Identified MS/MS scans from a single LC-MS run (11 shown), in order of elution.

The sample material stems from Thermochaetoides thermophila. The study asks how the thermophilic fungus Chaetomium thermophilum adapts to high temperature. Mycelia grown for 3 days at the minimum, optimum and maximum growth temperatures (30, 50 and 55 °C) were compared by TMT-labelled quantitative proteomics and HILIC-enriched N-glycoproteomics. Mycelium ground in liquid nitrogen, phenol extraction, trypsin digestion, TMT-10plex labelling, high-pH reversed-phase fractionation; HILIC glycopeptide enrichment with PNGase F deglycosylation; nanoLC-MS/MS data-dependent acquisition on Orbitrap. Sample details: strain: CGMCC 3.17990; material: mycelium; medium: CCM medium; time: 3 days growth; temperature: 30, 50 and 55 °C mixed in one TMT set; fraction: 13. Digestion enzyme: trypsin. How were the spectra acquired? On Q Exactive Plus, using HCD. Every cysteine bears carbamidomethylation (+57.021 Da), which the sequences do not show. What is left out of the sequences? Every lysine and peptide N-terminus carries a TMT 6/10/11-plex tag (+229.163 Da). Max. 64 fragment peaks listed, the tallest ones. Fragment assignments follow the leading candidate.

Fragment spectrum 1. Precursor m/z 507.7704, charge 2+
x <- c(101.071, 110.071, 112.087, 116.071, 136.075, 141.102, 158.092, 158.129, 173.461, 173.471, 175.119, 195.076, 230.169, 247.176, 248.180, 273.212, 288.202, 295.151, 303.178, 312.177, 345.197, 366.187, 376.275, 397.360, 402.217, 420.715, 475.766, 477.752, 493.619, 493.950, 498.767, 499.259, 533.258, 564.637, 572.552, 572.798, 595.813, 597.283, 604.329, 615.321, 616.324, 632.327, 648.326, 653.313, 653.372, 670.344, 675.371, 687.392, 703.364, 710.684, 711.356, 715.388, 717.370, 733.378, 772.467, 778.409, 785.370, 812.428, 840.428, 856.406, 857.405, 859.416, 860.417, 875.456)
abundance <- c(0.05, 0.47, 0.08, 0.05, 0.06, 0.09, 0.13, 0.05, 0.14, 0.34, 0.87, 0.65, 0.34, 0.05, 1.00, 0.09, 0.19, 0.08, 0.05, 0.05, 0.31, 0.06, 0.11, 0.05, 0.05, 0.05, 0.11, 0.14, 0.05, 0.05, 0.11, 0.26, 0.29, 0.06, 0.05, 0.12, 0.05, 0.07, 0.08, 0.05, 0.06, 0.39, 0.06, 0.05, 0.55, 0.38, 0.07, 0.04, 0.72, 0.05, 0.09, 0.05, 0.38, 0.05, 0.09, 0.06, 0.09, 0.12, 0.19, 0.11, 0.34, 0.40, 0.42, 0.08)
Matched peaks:
mz,ion
175.12,y(1)+
312.18,y(2)+
670.34,y(6)+
345.20,b(1)+
402.22,b(2)+
533.26,b(3)+
632.33,b(4)+
703.36,b(5)+
840.43,b(6)+
420.72,b(6)++
158.09,y(1)-NH3+
295.15,y(2)-NH3+
366.19,y(3)-NH3+
653.31,y(6)-NH3+
604.33,a(4)+
675.37,a(5)+
812.43,a(6)+
498.77,precursor-H2O++
499.26,precursor-NH3++
110.07,H immonium
112.09,R-NH3 immonium
230.17,intact tag
Top hit: DGMVAHR
Match probability: 99%
Close rivals: -
Formula: C39[13C]4H72N13[15N]O12S
Share of listed intensity explained: 44%
Backbone bonds with an ion: 6 of 6

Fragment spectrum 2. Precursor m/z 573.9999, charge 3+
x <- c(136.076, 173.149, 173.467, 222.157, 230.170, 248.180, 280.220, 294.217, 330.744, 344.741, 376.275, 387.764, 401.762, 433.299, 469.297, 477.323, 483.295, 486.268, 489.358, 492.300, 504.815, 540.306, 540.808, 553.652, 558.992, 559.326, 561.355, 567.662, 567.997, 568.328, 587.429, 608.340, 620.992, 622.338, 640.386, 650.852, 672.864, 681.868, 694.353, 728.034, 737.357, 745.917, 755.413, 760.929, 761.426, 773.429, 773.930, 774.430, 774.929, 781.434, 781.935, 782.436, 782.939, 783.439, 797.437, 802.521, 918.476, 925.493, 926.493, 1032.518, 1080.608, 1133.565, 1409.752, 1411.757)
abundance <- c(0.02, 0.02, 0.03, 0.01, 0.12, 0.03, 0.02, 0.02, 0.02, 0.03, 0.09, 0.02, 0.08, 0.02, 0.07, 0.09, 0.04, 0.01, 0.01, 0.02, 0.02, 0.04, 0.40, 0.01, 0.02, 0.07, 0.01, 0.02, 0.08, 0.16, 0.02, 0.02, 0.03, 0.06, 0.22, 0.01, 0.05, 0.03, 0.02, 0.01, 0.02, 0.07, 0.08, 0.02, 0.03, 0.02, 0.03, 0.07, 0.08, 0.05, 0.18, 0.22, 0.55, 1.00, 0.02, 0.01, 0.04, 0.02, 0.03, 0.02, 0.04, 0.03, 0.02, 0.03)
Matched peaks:
mz,ion
376.28,y(1)+
477.32,y(2)+
640.39,y(3)+
755.41,y(4)+
918.48,y(5)+
1032.52,y(6)+
1133.57,y(7)+
587.43,b(1)+
294.22,b(1)++
344.74,b(2)++
802.52,b(3)+
401.76,b(3)++
483.30,b(4)++
1080.61,b(5)+
540.81,b(5)++
622.34,b(6)++
672.86,b(7)++
568.00,precursor-H2O+++
568.33,precursor-NH3+++
136.08,Y immonium
230.17,intact tag
Top hit: KTNYDYTK
Match probability: 99%
Close rivals: -
Formula: C70[13C]12H129N14[15N]3O22
Share of listed intensity explained: 36%
Backbone bonds with an ion: 7 of 7

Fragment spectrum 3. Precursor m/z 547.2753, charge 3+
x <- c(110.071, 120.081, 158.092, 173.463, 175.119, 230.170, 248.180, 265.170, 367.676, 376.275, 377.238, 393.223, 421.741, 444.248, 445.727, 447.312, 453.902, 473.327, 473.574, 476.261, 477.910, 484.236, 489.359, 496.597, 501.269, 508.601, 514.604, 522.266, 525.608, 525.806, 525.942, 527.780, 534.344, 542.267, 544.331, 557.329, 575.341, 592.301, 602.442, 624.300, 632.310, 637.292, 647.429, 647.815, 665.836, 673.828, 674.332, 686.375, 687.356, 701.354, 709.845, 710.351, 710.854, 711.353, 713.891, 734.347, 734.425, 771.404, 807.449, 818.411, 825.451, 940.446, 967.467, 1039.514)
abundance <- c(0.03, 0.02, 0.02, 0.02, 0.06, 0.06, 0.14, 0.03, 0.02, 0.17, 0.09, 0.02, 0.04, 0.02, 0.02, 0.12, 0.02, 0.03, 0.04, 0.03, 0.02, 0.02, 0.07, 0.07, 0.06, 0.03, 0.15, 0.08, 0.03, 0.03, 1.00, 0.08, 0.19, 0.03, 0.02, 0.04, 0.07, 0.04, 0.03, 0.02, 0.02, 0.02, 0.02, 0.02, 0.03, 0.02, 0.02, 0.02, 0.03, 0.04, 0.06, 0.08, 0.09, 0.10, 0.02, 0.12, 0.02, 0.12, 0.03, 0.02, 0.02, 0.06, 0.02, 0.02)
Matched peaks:
mz,ion
175.12,y(1)+
393.22,y(3)+
522.27,y(4)+
637.29,y(5)+
734.35,y(6)+
367.68,y(6)++
445.73,y(7)++
632.31,y(10)++
624.30,b(8)++
158.09,y(1)-NH3+
444.25,b(2)-CH4SO+
557.33,b(3)-CH4SO+
686.38,b(4)-CH4SO+
525.94,precursor-CH4SO+++
120.08,F immonium
230.17,intact tag
Top hit: M[+15.9949]MLERPDEFAR
Match probability: 85%
Close rivals: MM[+15.9949]LERPDEFAR (5%)
Formula: C67[13C]4H115N18[15N]O21S2
Share of listed intensity explained: 39%
Backbone bonds with an ion: 7 of 10

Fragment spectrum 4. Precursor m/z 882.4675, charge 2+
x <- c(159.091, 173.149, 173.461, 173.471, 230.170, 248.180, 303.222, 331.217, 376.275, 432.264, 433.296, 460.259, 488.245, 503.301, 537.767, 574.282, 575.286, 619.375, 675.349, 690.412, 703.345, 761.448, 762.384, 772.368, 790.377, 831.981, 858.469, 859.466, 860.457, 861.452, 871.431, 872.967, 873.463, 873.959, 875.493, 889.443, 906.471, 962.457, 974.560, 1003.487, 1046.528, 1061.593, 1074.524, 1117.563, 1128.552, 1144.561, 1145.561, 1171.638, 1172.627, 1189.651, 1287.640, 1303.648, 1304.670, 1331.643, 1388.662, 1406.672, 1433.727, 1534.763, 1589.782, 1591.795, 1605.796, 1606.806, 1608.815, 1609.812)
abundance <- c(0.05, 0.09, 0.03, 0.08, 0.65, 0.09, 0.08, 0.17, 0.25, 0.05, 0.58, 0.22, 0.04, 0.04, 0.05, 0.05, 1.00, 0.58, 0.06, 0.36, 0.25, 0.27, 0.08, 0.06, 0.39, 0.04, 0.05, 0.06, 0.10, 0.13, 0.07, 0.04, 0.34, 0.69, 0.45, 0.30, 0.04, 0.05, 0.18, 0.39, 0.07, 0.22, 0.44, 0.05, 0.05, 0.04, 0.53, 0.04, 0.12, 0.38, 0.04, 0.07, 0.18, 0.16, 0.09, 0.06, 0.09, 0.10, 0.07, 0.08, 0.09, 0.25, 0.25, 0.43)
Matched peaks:
mz,ion
376.28,y(1)+
433.30,y(2)+
619.38,y(3)+
690.41,y(4)+
761.45,y(5)+
875.49,y(6)+
974.56,y(7)+
1061.59,y(8)+
1189.65,y(9)+
1304.67,y(10)+
1433.73,y(11)+
331.22,b(1)+
460.26,b(2)+
575.29,b(3)+
703.35,b(4)+
790.38,b(5)+
889.44,b(6)+
1003.49,b(7)+
1074.52,b(8)+
1145.56,b(9)+
1331.64,b(10)+
1388.66,b(11)+
858.47,y(6)-NH3+
1171.64,y(9)-H2O+
1172.63,y(9)-NH3+
1287.64,y(10)-NH3+
772.37,b(5)-H2O+
871.43,b(6)-H2O+
303.22,a(1)+
432.26,a(2)+
675.35,a(4)+
762.38,a(5)+
861.45,a(6)+
1046.53,a(8)+
1117.56,a(9)+
1303.65,a(10)+
873.46,precursor-H2O++
873.96,precursor-NH3++
159.09,W immonium
230.17,intact tag
Top hit: TEDQSVNAAWGK
Match probability: 99%
Close rivals: -
Formula: C71[13C]8H124N18[15N]2O25
Share of listed intensity explained: 82%
Backbone bonds with an ion: 11 of 11

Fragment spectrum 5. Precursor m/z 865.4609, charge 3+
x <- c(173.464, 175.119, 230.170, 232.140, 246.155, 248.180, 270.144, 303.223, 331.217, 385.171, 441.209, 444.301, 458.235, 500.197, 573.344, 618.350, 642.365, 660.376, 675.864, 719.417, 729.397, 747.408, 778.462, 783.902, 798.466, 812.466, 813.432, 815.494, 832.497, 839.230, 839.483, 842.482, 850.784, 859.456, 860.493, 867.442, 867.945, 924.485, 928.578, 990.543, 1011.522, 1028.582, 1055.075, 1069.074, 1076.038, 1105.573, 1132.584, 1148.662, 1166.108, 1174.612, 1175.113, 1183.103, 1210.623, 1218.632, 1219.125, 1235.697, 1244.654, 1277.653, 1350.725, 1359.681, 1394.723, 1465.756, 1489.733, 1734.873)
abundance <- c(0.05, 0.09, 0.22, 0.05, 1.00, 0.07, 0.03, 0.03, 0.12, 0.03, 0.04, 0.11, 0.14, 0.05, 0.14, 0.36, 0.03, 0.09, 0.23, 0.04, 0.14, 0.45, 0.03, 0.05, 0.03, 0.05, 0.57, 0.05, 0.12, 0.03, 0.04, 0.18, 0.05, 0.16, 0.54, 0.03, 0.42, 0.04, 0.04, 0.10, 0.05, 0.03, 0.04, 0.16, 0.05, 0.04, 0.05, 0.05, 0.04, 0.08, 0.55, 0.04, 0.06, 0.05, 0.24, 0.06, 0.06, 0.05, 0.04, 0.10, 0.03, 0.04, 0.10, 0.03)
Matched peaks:
mz,ion
175.12,y(1)+
246.16,y(2)+
458.24,y(4)+
815.49,y(5)+
928.58,y(6)+
1148.66,y(8)+
1235.70,y(9)+
618.35,y(9)++
1350.73,y(10)+
675.86,y(10)++
1465.76,y(11)+
783.90,y(12)++
1734.87,y(14)+
867.95,y(14)++
924.49,y(15)++
1011.52,y(17)++
1076.04,y(18)++
1132.58,y(19)++
331.22,b(1)+
444.30,b(2)+
573.34,b(3)+
660.38,b(4)+
747.41,b(5)+
860.49,b(6)+
1028.58,b(8)+
1244.65,b(10)+
1359.68,b(11)+
1069.07,b(16)++
1175.11,b(18)++
1210.62,b(19)++
441.21,y(4)-NH3+
798.47,y(5)-NH3+
642.37,b(4)-H2O+
729.40,b(5)-H2O+
842.48,b(6)-H2O+
1166.11,b(18)-H2O++
303.22,a(1)+
719.42,a(5)+
832.50,a(6)+
859.46,precursor-H2O+++
270.14,PAT internal
385.17,PATD internal
500.20,PATDD internal
230.17,intact tag
Top hit: TIESSIPATDDSGYLKPDAR
Match probability: 99%
Close rivals: -
Formula: C107[13C]8H186N26[15N]2O39
Share of listed intensity explained: 78%
Backbone bonds with an ion: 16 of 19

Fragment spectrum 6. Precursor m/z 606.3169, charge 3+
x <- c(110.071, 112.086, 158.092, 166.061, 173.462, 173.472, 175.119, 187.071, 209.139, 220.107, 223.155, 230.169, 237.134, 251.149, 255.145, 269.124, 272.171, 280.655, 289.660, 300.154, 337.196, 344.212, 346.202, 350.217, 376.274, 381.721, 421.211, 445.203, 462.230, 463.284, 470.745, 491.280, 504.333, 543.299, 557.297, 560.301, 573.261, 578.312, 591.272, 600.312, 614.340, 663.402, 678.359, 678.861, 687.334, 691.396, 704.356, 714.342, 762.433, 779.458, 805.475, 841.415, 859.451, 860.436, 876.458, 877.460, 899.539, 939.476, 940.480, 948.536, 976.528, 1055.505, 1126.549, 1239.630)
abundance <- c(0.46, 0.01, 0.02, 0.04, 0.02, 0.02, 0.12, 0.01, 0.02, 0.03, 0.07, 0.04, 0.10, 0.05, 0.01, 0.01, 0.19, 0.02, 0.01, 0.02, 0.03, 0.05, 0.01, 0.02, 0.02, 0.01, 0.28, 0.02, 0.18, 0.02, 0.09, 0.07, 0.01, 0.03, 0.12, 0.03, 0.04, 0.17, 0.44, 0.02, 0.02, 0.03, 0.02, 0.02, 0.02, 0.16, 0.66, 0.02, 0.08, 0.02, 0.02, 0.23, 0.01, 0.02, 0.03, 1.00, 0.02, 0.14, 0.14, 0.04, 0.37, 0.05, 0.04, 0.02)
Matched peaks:
mz,ion
175.12,y(1)+
462.23,y(4)+
591.27,y(5)+
704.36,y(6)+
841.42,y(7)+
421.21,y(7)++
940.48,y(8)+
470.75,y(8)++
1055.51,y(9)+
1126.55,y(10)+
1239.63,y(11)+
344.21,b(1)+
491.28,b(2)+
578.31,b(3)+
691.40,b(4)+
762.43,b(5)+
877.46,b(6)+
976.53,b(7)+
557.30,b(8)++
678.36,b(10)++
158.09,y(1)-NH3+
445.20,y(4)-NH3+
573.26,y(5)-H2O+
687.33,y(6)-NH3+
560.30,b(3)-H2O+
859.45,b(6)-H2O+
860.44,b(6)-NH3+
463.28,a(2)+
663.40,a(4)+
948.54,a(7)+
600.31,precursor-H2O+++
187.07,AD internal
209.14,VH-CO internal
223.16,HI-CO internal
237.13,VH internal
251.15,HI internal
300.15,LAD internal
350.22,VHI internal
110.07,H immonium
112.09,R-NH3 immonium
230.17,intact tag
678.86,b(10)++ M+1
Top hit: NFSLADVHIEGTER
Match probability: 99%
Close rivals: -
Formula: C76[13C]4H126N21[15N]O26
Share of listed intensity explained: 88%
Backbone bonds with an ion: 11 of 13

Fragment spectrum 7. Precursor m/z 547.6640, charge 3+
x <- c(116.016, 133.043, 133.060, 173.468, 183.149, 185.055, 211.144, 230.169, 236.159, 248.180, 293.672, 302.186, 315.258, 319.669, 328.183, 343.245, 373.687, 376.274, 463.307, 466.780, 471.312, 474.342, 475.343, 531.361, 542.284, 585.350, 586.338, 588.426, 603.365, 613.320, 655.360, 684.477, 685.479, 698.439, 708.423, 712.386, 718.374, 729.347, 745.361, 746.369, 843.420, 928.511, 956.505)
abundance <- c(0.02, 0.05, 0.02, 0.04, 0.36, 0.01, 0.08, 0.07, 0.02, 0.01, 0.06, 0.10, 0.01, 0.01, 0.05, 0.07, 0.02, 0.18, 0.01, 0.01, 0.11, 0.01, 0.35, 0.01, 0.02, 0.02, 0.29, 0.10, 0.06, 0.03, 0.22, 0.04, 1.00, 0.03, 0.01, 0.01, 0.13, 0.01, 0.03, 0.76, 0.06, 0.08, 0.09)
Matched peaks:
mz,ion
376.27,y(1)+
475.34,y(2)+
588.43,y(3)+
685.48,y(4)+
343.25,y(4)++
471.31,b(2)+
586.34,b(3)+
746.37,b(4)+
843.42,b(5)+
956.51,b(6)+
729.35,b(4)-NH3+
315.26,a(1)+
718.37,a(4)+
928.51,a(6)+
183.15,PI-CO internal
211.14,PI internal
133.04,C(cam) immonium
230.17,intact tag
Top hit: LQDCPIPIVK
Match probability: 99%
Close rivals: -
Formula: C69[13C]8H131N15[15N]2O19S
Share of listed intensity explained: 81%
Backbone bonds with an ion: 8 of 9

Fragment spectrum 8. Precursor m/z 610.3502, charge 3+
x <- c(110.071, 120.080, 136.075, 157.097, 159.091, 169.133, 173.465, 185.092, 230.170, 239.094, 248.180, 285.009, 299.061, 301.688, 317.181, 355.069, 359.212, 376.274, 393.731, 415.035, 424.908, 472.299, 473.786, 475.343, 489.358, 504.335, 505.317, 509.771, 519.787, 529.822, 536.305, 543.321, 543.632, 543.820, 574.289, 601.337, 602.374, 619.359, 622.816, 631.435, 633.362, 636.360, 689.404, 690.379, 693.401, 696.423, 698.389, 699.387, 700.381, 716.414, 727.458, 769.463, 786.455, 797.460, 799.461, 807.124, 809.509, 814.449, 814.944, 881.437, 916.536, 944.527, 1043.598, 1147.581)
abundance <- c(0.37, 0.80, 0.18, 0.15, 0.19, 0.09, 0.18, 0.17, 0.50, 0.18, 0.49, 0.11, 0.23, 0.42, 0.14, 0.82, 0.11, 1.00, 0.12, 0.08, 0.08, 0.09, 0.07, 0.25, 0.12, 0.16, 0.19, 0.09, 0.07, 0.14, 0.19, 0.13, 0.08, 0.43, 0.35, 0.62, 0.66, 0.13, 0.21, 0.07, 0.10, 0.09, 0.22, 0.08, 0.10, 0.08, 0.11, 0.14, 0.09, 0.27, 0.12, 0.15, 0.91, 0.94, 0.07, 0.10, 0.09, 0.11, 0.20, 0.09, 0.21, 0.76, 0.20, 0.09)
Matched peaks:
mz,ion
376.27,y(1)+
505.32,y(2)+
602.37,y(3)+
301.69,y(3)++
689.40,y(4)+
786.46,y(5)+
393.73,y(5)++
359.21,b(1)+
472.30,b(2)+
601.34,b(3)+
698.39,b(4)+
797.46,b(5)+
944.53,b(6)+
1043.60,b(7)+
769.46,a(5)+
916.54,a(6)+
157.10,PS-CO internal
185.09,PS internal
120.08,F immonium
230.17,intact tag
Top hit: EIEPVFVPSPEK
Match probability: 99%
Close rivals: -
Formula: C80[13C]8H139N15[15N]2O24
Share of listed intensity explained: 53%
Backbone bonds with an ion: 11 of 11

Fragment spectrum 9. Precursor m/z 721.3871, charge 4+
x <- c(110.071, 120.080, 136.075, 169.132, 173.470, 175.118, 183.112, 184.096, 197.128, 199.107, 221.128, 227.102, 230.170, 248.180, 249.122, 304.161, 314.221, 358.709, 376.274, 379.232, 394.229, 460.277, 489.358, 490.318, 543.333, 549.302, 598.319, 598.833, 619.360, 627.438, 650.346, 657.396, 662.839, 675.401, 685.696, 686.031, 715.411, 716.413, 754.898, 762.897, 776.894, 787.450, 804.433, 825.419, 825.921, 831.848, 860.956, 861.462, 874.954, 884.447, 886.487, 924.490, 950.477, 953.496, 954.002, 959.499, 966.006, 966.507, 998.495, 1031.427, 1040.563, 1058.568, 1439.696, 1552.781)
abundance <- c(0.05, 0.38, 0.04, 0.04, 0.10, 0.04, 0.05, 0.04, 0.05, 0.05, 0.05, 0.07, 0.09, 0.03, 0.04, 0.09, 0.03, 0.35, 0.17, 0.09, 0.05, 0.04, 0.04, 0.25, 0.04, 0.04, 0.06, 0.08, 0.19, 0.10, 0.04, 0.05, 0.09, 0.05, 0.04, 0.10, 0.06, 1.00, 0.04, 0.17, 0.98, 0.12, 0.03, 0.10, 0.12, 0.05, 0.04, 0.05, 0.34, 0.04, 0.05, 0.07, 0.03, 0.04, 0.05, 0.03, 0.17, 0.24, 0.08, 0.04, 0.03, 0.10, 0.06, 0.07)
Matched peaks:
mz,ion
376.27,y(1)+
490.32,y(2)+
619.36,y(3)+
716.41,y(4)+
358.71,y(4)++
787.45,y(5)+
394.23,y(5)++
543.33,b(3)+
959.50,b(6)+
1058.57,b(7)+
598.32,b(8)++
662.84,b(9)++
1439.70,b(10)+
1552.78,b(11)+
776.89,b(11)++
825.42,b(12)++
874.95,b(13)++
924.49,b(14)++
954.00,y(15)-NH3++
1040.56,b(7)-H2O+
966.01,b(15)-H2O++
169.13,PV-CO internal
197.13,PV internal
199.11,PE-CO internal
221.13,TF-CO internal
227.10,PE internal
249.12,TF internal
110.07,H immonium
120.08,F immonium
230.17,intact tag
825.92,b(12)++ M+1
966.51,b(15)-H2O++ M+1
Top hit: VVDEWTVHEDIPVVTFAPENK
Match probability: 99%
Close rivals: -
Formula: C127[13C]8H206N28[15N]2O39
Share of listed intensity explained: 75%
Backbone bonds with an ion: 15 of 20

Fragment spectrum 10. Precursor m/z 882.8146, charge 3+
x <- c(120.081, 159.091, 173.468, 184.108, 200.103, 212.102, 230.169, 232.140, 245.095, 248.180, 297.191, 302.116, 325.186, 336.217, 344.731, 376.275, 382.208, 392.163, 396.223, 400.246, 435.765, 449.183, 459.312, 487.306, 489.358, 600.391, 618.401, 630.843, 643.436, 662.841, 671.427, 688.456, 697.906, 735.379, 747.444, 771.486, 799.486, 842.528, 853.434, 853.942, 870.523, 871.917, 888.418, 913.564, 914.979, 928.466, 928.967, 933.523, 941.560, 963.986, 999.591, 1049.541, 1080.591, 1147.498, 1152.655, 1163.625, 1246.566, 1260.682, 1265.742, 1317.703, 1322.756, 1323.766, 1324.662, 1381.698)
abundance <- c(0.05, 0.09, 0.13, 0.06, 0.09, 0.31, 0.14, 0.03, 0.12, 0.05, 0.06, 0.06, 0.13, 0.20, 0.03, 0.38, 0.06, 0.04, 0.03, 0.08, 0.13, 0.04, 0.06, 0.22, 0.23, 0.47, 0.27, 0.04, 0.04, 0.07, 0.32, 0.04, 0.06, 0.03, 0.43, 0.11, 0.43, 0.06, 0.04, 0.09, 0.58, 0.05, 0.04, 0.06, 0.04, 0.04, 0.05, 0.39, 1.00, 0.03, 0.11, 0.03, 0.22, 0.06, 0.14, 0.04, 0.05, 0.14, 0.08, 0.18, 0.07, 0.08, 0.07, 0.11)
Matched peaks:
mz,ion
376.28,y(1)+
489.36,y(2)+
618.40,y(3)+
747.44,y(4)+
933.52,y(5)+
1080.59,y(6)+
662.84,y(8)++
1381.70,y(9)+
487.31,b(3)+
600.39,b(4)+
671.43,b(5)+
799.49,b(6)+
870.52,b(7)+
941.56,b(8)+
1152.66,b(10)+
1265.74,b(11)+
1322.76,b(12)+
1163.63,y(7)-CH4SO+
1260.68,y(8)-CH4SO+
630.84,y(8)-CH4SO++
1317.70,y(9)-CH4SO+
459.31,a(3)+
643.44,a(5)+
771.49,a(6)+
842.53,a(7)+
913.56,a(8)+
184.11,PN-CO internal
200.10,AQ internal
212.10,PN internal
245.10,PM[+15.9949] internal
302.12,GPM[+15.9949] internal
325.19,PNI internal
382.21,PNIG internal
392.16,PM[+15.9949]F internal
396.22,APNI internal
449.18,GPM[+15.9949]F internal
120.08,F immonium
159.09,W immonium
230.17,intact tag
1323.77,b(12)+ M+1
Top hit: SGILAQAAPNIGPM[+15.9949]FWEEIK
Match probability: 99%
Close rivals: -
Formula: C116[13C]8H194N26[15N]2O33S
Share of listed intensity explained: 83%
Backbone bonds with an ion: 15 of 19

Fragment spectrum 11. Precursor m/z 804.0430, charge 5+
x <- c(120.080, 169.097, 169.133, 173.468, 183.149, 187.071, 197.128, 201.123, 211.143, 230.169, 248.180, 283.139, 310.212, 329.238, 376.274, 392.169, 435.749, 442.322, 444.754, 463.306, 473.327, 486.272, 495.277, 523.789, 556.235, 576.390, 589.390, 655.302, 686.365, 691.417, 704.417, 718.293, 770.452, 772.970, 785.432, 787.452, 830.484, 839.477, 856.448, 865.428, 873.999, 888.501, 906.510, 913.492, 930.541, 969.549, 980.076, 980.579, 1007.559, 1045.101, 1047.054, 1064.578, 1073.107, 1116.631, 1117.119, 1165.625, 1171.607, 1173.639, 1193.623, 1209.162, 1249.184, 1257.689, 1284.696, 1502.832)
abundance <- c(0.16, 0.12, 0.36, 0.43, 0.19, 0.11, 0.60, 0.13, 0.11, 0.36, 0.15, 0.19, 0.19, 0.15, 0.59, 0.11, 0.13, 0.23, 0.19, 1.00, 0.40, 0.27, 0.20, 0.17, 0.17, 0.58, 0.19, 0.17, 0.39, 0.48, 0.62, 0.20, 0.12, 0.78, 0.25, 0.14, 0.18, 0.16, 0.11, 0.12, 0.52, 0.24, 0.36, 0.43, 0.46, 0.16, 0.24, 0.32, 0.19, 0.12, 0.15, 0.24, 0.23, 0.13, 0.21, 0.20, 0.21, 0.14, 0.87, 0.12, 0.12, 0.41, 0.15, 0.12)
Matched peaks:
mz,ion
376.27,y(1)+
463.31,y(2)+
576.39,y(3)+
691.42,y(4)+
772.97,y(11)++
830.48,y(12)++
874.00,y(13)++
930.54,y(14)++
980.08,y(15)++
1073.11,y(17)++
1116.63,y(18)++
1173.64,y(19)++
1209.16,y(20)++
1257.69,y(21)++
686.37,y(30)^5
329.24,b(1)+
442.32,b(2)+
589.39,b(3)+
704.42,b(4)+
906.51,b(6)+
1007.56,b(7)+
1064.58,b(8)+
1193.62,b(9)+
1502.83,b(12)+
1249.18,y(21)-NH3++
787.45,b(5)-H2O+
888.50,b(6)-H2O+
1165.63,a(9)+
169.10,PA internal
169.13,PV-CO internal
183.15,LP-CO internal
187.07,GE internal
197.13,PV internal
201.12,IS internal
211.14,LP internal
283.14,PAN internal
310.21,PVL internal
556.24,PANSGE internal
120.08,F immonium
230.17,intact tag
980.58,y(15)++ M+1
Top hit: VLFDTTTGEPVLPANSGEVISDIRPIFNLDLSK
Match probability: 99%
Close rivals: -
Formula: C176[13C]8H297N41[15N]2O56
Share of listed intensity explained: 74%
Backbone bonds with an ion: 22 of 32